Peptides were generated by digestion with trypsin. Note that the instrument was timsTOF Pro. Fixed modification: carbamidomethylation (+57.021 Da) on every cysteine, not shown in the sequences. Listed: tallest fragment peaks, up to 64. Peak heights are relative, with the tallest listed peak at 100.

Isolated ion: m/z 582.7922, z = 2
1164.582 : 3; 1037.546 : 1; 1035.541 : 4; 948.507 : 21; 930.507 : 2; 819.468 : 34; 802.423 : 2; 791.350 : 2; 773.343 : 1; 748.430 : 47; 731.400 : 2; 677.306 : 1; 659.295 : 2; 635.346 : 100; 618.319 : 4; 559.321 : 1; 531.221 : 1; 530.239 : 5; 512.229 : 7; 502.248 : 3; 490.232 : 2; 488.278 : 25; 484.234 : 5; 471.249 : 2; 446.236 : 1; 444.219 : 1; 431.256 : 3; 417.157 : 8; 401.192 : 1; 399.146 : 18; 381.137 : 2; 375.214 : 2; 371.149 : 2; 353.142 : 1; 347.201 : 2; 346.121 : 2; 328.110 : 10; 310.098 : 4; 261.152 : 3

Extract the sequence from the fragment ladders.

With m/z 582.7922 and charge 2+, the precursor has a neutral mass of 1163.570 Da.

y ladder, read from the C-terminal end, beginning with water plus a proton (19.018):
y2 261.152: +242.134 = maybe E + L/I, or K + N; order not shown
y4 431.256: +170.104 = maybe A + V, or G + L/I; order not shown
y5 488.278: +57.022 = G
y6 635.346: +147.068 = F
y7 748.430: +113.084 = L/I
y8 819.468: +71.038 = A
y9 948.507: +129.039 = E
y10 1035.541: +87.034 = S
Subtract the last y ion from the whole peptide (MH+): 129.04 = E

The b series goes from the N-terminus, and its starting value is a proton (1.007):
b? 346.121: +345.114 = an unresolved gap
b? 417.157: +71.036 = A
b? 530.239: +113.082 = L/I
b? 677.306: +147.067 = F
b? 791.350: +114.044 = maybe N, or G + G
Interval from the last b ion to the full peptide (MH+ less H2O): 355.22 = an unresolved gap

Joining the ladders at b 791.350 and y 431.256: 57.02 = G
Joining the ladders at b 791.350 and y 261.152: 113.08 = L/I

Partial sequence: ESEALFGGL<242.134>. Mass does not tell L from I, so L stands for either.

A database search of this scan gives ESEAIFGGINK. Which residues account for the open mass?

NK weighs 242.138, for the gap of 242.134.
Peptide mass: 1163.582 Da (calculated).

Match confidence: 99%
What each peak is:
635.346 → y6
748.430 → y7
819.468 → y8
488.278 → y5
948.507 → y9
399.146 → b4-H2O
328.110 → b3-H2O
417.157 → b4
512.229 → b5-H2O
530.239 → b5
618.319 → y6-NH3
1035.541 → y10
1164.582 → precursor
431.256 → y4
261.152 → y2
502.248 → a5
930.507 → y9-H2O
346.121 → b3
791.350 → b8
471.249 → y5-NH3
731.400 → y7-NH3
659.295 → b6-H2O
773.343 → b8-H2O
677.306 → b6